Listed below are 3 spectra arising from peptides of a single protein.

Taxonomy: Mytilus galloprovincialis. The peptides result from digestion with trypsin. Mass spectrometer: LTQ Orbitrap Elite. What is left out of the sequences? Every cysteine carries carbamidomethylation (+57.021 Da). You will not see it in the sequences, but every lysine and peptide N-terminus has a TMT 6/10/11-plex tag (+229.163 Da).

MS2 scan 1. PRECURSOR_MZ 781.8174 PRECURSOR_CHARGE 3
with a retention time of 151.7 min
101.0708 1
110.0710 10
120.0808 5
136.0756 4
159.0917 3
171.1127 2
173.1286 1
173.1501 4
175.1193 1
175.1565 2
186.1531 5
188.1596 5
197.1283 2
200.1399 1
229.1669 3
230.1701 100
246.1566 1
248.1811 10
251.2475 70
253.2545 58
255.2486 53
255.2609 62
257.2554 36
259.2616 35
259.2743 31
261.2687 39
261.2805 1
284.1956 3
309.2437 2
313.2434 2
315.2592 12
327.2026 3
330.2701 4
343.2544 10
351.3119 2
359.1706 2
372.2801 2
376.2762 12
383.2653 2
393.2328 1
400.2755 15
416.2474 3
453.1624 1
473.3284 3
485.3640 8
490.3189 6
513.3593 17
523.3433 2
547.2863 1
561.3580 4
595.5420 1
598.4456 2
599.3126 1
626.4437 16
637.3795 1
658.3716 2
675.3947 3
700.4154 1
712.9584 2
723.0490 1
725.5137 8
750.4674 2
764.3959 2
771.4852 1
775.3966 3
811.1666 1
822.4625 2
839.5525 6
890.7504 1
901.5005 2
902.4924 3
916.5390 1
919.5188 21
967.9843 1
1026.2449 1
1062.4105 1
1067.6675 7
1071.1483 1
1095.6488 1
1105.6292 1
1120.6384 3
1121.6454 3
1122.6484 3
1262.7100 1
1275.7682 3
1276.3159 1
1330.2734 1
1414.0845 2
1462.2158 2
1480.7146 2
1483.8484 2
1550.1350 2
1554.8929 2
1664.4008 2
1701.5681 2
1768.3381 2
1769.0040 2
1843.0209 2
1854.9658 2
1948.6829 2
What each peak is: 376.2762 = y1, 490.3189 = y2, 561.3580 = y3, 675.3947 = y4, 822.4625 = y5, 919.5188 = y6, 343.2544 = b1, 400.2755 = b2, 513.3593 = b3, 626.4437 = b4, 725.5137 = b5, 839.5525 = b6, 1067.6675 = b8, 712.9584 = b9++, 658.3716 = y4-NH3, 902.4924 = y6-NH3, 315.2592 = a1, 372.2801 = a2, 485.3640 = a3, 598.4456 = a4, 120.0808 = immonium F, 230.1701 = cleaved tag
Best match: IGILVNLDKPFNANK (prob. 99%)

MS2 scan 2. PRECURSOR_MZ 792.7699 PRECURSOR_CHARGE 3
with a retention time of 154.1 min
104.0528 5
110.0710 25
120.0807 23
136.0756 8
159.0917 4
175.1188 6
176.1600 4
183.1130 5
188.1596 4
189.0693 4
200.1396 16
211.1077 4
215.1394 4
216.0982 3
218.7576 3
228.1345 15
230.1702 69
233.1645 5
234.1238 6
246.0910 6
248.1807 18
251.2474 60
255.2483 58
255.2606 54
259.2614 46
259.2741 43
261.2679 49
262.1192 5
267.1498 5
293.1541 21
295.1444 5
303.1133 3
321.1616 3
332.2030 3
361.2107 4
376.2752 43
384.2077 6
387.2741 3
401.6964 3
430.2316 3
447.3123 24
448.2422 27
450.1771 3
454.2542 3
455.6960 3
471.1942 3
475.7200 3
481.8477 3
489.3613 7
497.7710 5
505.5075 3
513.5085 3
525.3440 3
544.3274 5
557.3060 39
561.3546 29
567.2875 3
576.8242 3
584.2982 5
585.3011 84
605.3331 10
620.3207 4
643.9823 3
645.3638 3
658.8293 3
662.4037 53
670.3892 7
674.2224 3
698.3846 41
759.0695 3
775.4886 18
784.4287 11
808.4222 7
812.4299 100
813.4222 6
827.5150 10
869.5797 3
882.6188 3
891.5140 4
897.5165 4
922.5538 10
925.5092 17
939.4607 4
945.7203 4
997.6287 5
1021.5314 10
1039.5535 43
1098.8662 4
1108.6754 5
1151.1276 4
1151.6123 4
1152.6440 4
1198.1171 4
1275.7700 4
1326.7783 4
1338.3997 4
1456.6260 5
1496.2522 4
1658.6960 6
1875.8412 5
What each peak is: 376.2752 = y1, 447.3123 = y2, 561.3546 = y3, 662.4037 = y4, 775.4886 = y5, 922.5538 = y6, 361.2107 = b1, 448.2422 = b2, 585.3011 = b3, 293.1541 = b3++, 698.3846 = b4, 812.4299 = b5, 925.5092 = b6, 1039.5535 = b7, 1152.6440 = b8, 576.8242 = b8++, 605.3331 = b9++, 544.3274 = y3-NH3, 430.2316 = b2-H2O, 567.2875 = b3-H2O, 454.2542 = b6-H2O++, 557.3060 = a3, 670.3892 = a4, 784.4287 = a5, 897.5165 = a6, 189.0693 = GM internal, 200.1396 = LN-CO internal, 215.1394 = LT internal, 216.0982 = TN internal, 228.1345 = LN internal, 234.1238 = NF-CO internal, 246.0910 = MN internal, 262.1192 = NF internal, 303.1133 = GMN internal, 450.1771 = GMNF internal, 104.0528 = immonium M, 110.0710 = immonium H, 120.0807 = immonium F, 230.1702 = cleaved tag
Best match: MSHLNLNLGMNFLTNAK (prob. 99%)

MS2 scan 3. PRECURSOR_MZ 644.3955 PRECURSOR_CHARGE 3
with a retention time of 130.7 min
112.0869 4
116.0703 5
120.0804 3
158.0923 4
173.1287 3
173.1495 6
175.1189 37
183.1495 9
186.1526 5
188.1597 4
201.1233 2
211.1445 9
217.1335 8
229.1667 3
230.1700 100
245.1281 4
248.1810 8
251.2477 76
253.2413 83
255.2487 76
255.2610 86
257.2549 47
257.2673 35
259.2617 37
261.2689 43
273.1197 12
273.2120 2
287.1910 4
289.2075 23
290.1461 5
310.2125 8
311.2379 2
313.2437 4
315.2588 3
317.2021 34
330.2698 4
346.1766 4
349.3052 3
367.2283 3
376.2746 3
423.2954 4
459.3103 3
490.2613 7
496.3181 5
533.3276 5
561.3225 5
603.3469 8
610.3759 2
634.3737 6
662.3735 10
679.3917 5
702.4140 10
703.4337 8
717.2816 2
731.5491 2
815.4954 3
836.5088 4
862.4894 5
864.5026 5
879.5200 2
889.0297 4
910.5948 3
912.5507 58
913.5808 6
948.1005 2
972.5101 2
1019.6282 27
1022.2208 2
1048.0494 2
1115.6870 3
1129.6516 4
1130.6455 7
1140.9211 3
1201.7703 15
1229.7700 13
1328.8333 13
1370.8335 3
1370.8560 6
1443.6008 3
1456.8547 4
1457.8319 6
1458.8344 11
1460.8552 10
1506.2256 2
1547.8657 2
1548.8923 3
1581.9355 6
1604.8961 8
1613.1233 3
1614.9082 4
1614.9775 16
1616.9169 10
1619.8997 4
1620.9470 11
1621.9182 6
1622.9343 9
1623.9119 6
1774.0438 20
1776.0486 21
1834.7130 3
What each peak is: 175.1189 = y1, 290.1461 = y2, 490.2613 = y4, 603.3469 = y5, 702.4140 = y6, 815.4954 = y7, 912.5507 = y8, 1370.8560 = y10, 1614.9775 = y12, 317.2021 = b1, 561.3225 = b3, 662.3735 = b4, 1019.6282 = b5, 1229.7700 = b7, 1328.8333 = b8, 158.0923 = y1-NH3, 273.1197 = y2-NH3, 289.2075 = a1, 533.3276 = a3, 634.3737 = a4, 1201.7703 = a7, 310.2125 = PIV internal, 346.1766 = PFT internal, 423.2954 = PIVL internal, 703.4337 = PFTK internal, 112.0869 = immonium R-NH3, 120.0804 = immonium F, 230.1700 = cleaved tag
Best match: SPFTKPIVLSIDR (prob. 99%)

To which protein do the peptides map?
Vitellogenin domain-containing protein (MGAL_10B060088, A0A8B6F476).